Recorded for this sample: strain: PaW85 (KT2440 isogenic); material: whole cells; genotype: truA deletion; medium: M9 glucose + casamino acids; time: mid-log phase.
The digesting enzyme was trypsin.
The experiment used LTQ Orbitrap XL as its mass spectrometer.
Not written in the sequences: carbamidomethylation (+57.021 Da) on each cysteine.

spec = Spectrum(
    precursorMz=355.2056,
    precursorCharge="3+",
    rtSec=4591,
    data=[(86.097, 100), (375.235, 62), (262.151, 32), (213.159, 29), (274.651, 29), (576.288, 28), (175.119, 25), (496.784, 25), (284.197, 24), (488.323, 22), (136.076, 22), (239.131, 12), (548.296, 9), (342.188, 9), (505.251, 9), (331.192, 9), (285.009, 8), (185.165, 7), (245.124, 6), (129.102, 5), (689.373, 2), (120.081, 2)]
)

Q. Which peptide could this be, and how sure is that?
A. ANRYALLSR
Chance of being right: 99%

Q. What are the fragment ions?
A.
  86.10 immonium L/I
  136.08 immonium Y
  175.12 y1+
  245.12 y2-NH3+
  262.15 y2+
  342.19 b3+
  375.24 y3+
  488.32 y4+
  496.78 y8++
  505.25 b4+
  548.30 a5+
  576.29 b5+
  689.37 b6+

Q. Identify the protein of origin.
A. Glycine--tRNA ligase beta subunit (glyS, Q88RR9), residues 661 to 669.